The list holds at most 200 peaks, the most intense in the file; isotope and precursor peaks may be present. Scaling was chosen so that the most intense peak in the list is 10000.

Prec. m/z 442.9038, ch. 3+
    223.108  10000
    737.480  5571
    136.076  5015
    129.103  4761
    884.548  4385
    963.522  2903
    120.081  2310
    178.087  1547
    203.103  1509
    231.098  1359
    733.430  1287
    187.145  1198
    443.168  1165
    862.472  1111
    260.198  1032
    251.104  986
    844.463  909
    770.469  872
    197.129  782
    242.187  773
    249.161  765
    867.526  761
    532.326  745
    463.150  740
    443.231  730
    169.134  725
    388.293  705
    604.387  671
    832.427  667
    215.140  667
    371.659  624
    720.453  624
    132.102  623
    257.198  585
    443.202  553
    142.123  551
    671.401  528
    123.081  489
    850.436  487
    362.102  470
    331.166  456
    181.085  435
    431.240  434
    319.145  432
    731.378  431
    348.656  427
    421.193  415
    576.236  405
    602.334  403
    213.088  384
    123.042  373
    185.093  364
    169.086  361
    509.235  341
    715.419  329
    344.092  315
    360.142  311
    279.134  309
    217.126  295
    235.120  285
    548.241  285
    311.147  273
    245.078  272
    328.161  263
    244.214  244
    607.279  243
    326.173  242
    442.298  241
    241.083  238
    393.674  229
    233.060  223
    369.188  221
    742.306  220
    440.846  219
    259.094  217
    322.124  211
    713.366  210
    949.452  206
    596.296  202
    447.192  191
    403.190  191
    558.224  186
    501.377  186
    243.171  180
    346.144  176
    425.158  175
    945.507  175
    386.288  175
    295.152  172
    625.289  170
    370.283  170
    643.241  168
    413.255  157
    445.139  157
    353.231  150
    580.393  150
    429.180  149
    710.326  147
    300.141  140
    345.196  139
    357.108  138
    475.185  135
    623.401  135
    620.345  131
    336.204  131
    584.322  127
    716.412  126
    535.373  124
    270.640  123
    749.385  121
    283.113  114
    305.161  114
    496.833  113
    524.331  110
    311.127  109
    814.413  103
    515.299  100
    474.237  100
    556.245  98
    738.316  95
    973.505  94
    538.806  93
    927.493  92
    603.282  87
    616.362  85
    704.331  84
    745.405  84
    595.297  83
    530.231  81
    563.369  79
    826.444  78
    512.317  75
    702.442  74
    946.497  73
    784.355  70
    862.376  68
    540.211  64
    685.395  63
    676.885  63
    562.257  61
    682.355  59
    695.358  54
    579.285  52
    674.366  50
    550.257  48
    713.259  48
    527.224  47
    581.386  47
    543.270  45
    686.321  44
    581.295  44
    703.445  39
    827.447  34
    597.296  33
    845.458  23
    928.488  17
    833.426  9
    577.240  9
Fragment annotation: [(132.102, "y1"), (260.198, "y2"), (388.293, "y3"), (501.377, "y4"), (604.387, "y5"), (733.430, "y6"), (862.472, "y7"), (963.522, "y8"), (538.806, "y9 2+"), (251.104, "b2"), (242.187, "y2-H2O"), (243.171, "y2-NH3"), (370.283, "y3-H2O"), (715.419, "y6-H2O"), (844.463, "y7-H2O"), (945.507, "y8-H2O"), (946.497, "y8-NH3"), (223.108, "a2"), (344.092, "internal-EEC-H2O"), (345.196, "internal-CLK"), (346.144, "internal-ECL"), (360.142, "internal-TEE"), (362.102, "internal-EEC"), (463.150, "internal-TEEC"), (474.237, "internal-ECLK"), (475.185, "internal-EECL"), (136.076, "immonium Y")]
Sequence: SYITEECLKKL (0.99)
Protein's organism: Homo sapiens
Residues the ladder does not order: S1-Y2

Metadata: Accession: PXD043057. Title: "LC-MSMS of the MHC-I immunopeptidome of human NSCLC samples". Derived from Homo sapiens. Recorded for this sample: material: lung tumor tissue; clinical group: non-small cell lung carcinoma; extract: MHC class I immunoprecipitation (W6/32), eluted peptides. The experiment did not involve protease digestion of the sample. Recorded on orbitrap.